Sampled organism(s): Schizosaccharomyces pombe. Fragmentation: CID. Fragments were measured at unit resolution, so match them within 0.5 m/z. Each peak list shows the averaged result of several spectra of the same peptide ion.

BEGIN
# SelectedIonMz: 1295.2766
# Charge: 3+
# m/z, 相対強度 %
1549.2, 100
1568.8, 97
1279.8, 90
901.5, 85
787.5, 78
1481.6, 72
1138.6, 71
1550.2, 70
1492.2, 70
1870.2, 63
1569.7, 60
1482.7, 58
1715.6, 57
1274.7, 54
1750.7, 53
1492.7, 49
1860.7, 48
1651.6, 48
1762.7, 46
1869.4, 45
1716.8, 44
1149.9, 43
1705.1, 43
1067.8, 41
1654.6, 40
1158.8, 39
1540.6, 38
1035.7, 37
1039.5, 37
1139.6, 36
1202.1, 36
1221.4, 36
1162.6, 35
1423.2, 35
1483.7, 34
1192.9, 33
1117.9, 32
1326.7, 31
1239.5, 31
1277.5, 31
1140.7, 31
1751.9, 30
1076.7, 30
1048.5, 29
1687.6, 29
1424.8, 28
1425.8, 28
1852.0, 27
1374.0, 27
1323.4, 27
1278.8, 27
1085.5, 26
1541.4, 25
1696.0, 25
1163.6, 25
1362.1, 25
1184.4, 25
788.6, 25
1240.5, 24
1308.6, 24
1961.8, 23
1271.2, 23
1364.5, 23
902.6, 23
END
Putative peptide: NDANPATHAFVTSPDIVTAM(ox)VFSGDM(ox)NFNPLTDTLK
Chance of being right: 99%
Mods: oxidation on M20 and oxidation on M26
Molecular formula: C169H259N43O58S2
Calculated monoisotopic mass: 3882.8081 Da
Cleavages seen: 20 of 35
Protein match: Aconitate hydratase, mitochondrial (SPAC24C9.06c, O13966)
Organism: Schizosaccharomyces pombe
Identified fragments:
b29 2+: 1549.2
y14: 1568.8
y23 2+: 1279.8
y8: 901.5
y7: 787.5
y13: 1481.6
b11: 1138.6
b28 2+: 1492.2
y14 iso1: 1569.7
y13 iso1: 1482.7
y15: 1715.6
b17: 1750.7
y30 2+ or b16: 1651.6
b33 2+: 1762.7
b35 2+: 1869.4
b32 2+: 1705.1
y19 2+ or y29 3+: 1067.8
b31 2+: 1654.6
b22 2+: 1158.8
b20 2+: 1035.7
b10: 1039.5
b11 iso1: 1139.6
b23 2+: 1202.1
y10: 1162.6
y26 2+: 1423.2
b13: 1326.7
b12: 1239.5
y9: 1048.5
y12: 1424.8
y12 iso1: 1425.8
b18: 1852.0
y25 2+: 1374.0
y24 2+: 1323.4
b21 2+: 1085.5
b32-H2O 2+: 1696.0
y10 iso1: 1163.6
b26 2+: 1362.1
y7 iso1: 788.6
b12 iso1: 1240.5
b13-H2O: 1308.6
y17: 1961.8
y8 iso1: 902.6